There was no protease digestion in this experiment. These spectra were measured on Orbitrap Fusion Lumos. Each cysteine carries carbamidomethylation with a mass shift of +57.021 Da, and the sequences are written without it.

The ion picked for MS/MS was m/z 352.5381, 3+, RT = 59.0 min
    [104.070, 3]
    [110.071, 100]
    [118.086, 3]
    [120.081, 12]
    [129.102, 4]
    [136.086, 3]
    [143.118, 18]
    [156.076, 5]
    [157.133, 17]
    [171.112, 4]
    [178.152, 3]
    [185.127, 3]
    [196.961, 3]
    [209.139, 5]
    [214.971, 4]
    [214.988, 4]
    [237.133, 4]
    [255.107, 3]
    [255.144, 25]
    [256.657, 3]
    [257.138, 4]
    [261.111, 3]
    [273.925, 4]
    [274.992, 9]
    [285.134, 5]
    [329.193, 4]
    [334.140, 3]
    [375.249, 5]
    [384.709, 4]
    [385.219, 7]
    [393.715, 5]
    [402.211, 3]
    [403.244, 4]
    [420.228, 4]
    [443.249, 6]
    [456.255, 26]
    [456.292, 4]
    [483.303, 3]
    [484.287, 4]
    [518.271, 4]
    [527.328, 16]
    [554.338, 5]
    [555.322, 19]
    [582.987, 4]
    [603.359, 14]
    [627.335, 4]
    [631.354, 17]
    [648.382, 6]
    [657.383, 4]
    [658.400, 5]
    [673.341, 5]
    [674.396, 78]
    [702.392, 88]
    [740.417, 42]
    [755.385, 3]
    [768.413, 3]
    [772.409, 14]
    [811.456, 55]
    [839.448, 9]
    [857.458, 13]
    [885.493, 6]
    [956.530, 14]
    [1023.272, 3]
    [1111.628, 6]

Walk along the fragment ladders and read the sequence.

The neutral mass is 1054.592 Da for the 3+ precursor at m/z 352.5381.

y ladder (C-terminus first), start = water + proton (19.018):
y1 118.086: +99.068 = V
y2 255.144: +137.058 = H
y3 402.211: +147.067 = F
y5 657.383: +255.172 = a mass that would fit R + V
y6 772.409: +115.026 = D
y7 885.493: +113.084 = L/I
y8 956.530: +71.037 = A
Remainder from the last y ion to MH+: 99.07 = V

Reading the b ions from the N-terminus, with a proton (1.007) as the start:
b2 171.112: +170.105 = a mass that would fit A + V, or G + L/I
b? 555.322: +384.210 = an unassigned stretch

Joining the ladders at b 555.322 and y 657.383: 156.10 = R
Joining the ladders at b 555.322 and y 402.211: 99.07 = V

With a calculated mass of 1054.592 Da, VALDRVFHV is the matched peptide. The mass differences alone cannot distinguish L from I.

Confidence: 99%
Peak annotations:
110.071,Imm-H
118.086,y1
120.081,Imm-F
143.118,a2
171.112,b2
237.133,y2-18
255.144,y2
329.193,y5^2
385.219,internal-LDR
402.211,y3
403.244,internal-RVF
443.249,y7^2
456.255,internal-ALDR
484.287,internal-LDRV
518.271,internal-DRVF
527.328,a5
555.322,b5
657.383,y5
755.385,y6-17
772.409,y6
885.493,y7
956.530,y8